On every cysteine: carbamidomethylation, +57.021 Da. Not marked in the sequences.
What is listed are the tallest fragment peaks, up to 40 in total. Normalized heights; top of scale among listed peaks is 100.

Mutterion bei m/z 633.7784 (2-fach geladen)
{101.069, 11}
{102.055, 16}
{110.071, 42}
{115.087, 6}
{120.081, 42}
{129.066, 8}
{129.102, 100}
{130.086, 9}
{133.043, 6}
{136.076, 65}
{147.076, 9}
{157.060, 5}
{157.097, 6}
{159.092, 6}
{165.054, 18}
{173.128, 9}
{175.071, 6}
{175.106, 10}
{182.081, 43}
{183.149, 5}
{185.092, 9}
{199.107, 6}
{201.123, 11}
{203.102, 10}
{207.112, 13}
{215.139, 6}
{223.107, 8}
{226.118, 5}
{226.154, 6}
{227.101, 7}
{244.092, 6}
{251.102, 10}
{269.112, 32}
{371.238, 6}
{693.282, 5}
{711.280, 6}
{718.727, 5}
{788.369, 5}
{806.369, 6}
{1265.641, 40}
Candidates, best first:
* TTSGYSGGLSSSY [90%]
Precursor mass error: +0.8 ppm; Share of listed intensity explained: 32%; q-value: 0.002; Species: Mus musculus; Neutral mass: 1265.542 Da
Marked peaks: 182.08 is y1, 269.11 is y2, 203.10 is b2, 711.28 is b8, 251.10 is y2-H2O, 185.09 is b2-H2O, 693.28 is b8-H2O, 806.37 is b9-H2O, 175.11 is a2, 136.08 is Imm-Y

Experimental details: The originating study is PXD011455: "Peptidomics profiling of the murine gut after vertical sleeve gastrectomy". Organism of origin: Mus musculus. Experimental condition: extract: 80% acetonitrile supernatant, HLB solid phase extraction, reduced and alkylated peptides. The peptides were not produced by a protease digestion step. MS instrument: Q Exactive.